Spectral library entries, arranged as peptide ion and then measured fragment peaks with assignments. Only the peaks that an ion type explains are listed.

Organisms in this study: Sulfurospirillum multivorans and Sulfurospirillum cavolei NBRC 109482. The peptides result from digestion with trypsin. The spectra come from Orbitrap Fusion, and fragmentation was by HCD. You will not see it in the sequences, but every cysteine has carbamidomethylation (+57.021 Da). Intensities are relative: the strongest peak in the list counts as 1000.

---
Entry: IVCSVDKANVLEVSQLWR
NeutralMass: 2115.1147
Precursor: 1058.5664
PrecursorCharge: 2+
mz: [133.04, 175.12, 185.16, 213.16, 361.20, 373.19, 442.21, 460.22, 462.17, 541.28, 602.34, 674.32, 689.37, 721.91, 788.44, 802.42, 872.47, 873.45, 917.49, 952.49, 987.49, 1002.02, 1030.57, 1050.06, 1129.64, 1130.64, 1243.68, 1314.72, 1442.81, 1557.84]
abundance: [216, 677, 274, 354, 204, 388, 236, 236, 421, 233, 190, 279, 540, 226, 467, 261, 189, 298, 467, 612, 237, 190, 691, 665, 181, 184, 708, 1000, 327, 519]
ion: ["immonium C(cam)", "y1", "a2", "b2", "y2", "b3", "b4-H2O", "b4", "CSVD internal", "b5-H2O", "y4", "b6", "y5", "y12++", "y6", "b7", "y15++", "b8", "y7", "y16++", "b9", "y17++", "y8", "parent-NH3++", "y9", "y9 M+1", "y10", "y11", "y12", "y13"]
Match probability: 99%

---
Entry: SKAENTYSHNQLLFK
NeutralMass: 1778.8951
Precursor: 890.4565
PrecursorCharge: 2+
mz: [129.10, 130.09, 147.11, 216.13, 269.16, 276.17, 287.17, 294.18, 407.27, 416.21, 513.23, 520.35, 530.26, 630.78, 648.41, 678.81, 687.33, 735.36, 743.87, 747.37, 762.45, 782.89, 794.37, 817.40, 817.90, 881.45, 881.95, 899.51, 986.54, 1018.46, 1149.61, 1250.65, 1260.56, 1364.70, 1373.64, 1486.73, 1493.74, 1564.78]
abundance: [865, 148, 468, 418, 161, 121, 207, 1000, 518, 218, 104, 229, 110, 640, 101, 144, 680, 124, 521, 153, 288, 570, 124, 230, 255, 421, 725, 249, 603, 144, 455, 281, 146, 307, 266, 301, 128, 153]
ion: ["y1-H2O", "y1-NH3", "y1", "b2", "b3-H2O", "y2-H2O", "b3", "y2", "y3", "b4", "b5-NH3", "y4", "b5", "b11++", "y5", "b12-NH3++", "b12++", "b13-NH3++", "b13++", "y12++", "y6", "y13++", "b7", "b14++", "b14++ M+1", "parent-H2O++", "parent-NH3++", "y7", "y8", "b9", "y9", "y10", "b11", "y11", "b12", "b13", "y12", "y13"]
Match probability: 99%